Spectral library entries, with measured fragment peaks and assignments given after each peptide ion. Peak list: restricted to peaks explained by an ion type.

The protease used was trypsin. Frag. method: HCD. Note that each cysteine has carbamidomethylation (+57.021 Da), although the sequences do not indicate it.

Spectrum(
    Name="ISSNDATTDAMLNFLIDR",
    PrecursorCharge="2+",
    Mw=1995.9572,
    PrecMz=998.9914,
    mzs=np.array([173.129,175.119,183.113,201.124,230.078,288.118,290.146,301.116,317.109,403.231,404.141,516.315,517.230,663.383,777.431,890.515,1021.549,1092.592,1207.614,1308.679,1409.703,1480.735]),
    intensities=np.array([16,86,10,22,17,14,23,11,41,13,22,28,16,19,46,52,38,82,53,100,93,35]),
    assignment=["a2","y1","b2-H2O","b2","int(ND)","int(DAT)","y2","int(NDA)","int(SND)","y3","int(SSND)","y4","b5","y5","y6","y7","y8","y9","y10","y11","y12","y13"]
)
Probability correct: 99%

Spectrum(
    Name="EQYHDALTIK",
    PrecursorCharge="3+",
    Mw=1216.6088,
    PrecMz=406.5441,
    mzs=np.array([86.097,88.040,101.072,102.055,110.072,129.102,130.086,136.076,147.113,187.144,197.129,215.139,240.098,253.093,260.197,273.135,301.129,324.131,328.128,361.245,399.230,401.205,416.156,474.328,480.762,540.218,545.364,655.247,660.393,726.285]),
    intensities=np.array([100,7,5,18,39,35,45,28,69,28,3,8,12,9,17,5,14,4,4,20,19,3,6,6,5,3,5,18,12,9]),
    assignment=["immonium L/I","immonium D","immonium Q","a1","immonium H","y1-H2O","y1-NH3","immonium Y","y1","int(LT-CO)","int(LT-H2O)","int(LT)","b2-H2O","int(HD)","y2","int(YH-CO)","int(YH)","int(HDA)","b5-H2O²⁺","y3","y7²⁺","int(DALT)","int(YHD)","y4","y8²⁺","b4-H2O","y5","b5-H2O","y6","b6-H2O"]
)
Probability correct: 99%

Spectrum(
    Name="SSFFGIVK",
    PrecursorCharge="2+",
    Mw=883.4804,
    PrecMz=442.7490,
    mzs=np.array([72.082,84.082,86.097,120.081,129.103,130.087,143.118,147.077,147.113,157.061,171.113,175.072,185.165,205.098,207.113,213.160,217.098,228.171,235.106,246.182,267.149,270.182,295.145,304.130,318.182,352.166,359.266,416.287,439.201,465.253,563.356,710.424,797.458]),
    intensities=np.array([20,13,63,100,18,13,3,44,24,3,4,19,3,3,14,2,1,3,3,21,10,3,6,7,10,14,4,19,3,3,24,16,3]),
    assignment=["immonium V","immonium K-NH3","immonium L/I","immonium F","y1-H2O","y1-NH3","int(GI-CO)","a2","y1","b2-H2O","int(GI)","b2","int(IV-CO)","int(FG)","int(SF-CO)","int(IV)","int(SF-H2O)","y2-H2O","int(SF)","y2","int(FF-CO)","int(GIV)","int(FF)","b3-H2O","int(FGI)","int(FFG)","y3","y4","int(SFFG)","int(FFGI)","y5","y6","y7"]
)
Probability correct: 99%

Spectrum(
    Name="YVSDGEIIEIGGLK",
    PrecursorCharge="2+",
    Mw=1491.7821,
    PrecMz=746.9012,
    mzs=np.array([129.102,130.087,136.076,143.118,147.113,171.113,215.139,228.134,235.144,243.133,263.139,302.099,317.220,374.239,487.325,616.363,729.454,842.531,1028.590,1230.658]),
    intensities=np.array([14,6,100,4,16,5,5,23,58,4,16,4,4,12,9,10,13,5,7,30]),
    assignment=["y1-H2O","y1-NH3","immonium Y","int(IG-CO)","y1","int(IG)","int(EI-CO)","int(IGG)","a2","int(EI)","b2","int(DGE)","y3","y4","y5","y6","y7","y8","y10","y12"]
)
Probability correct: 99%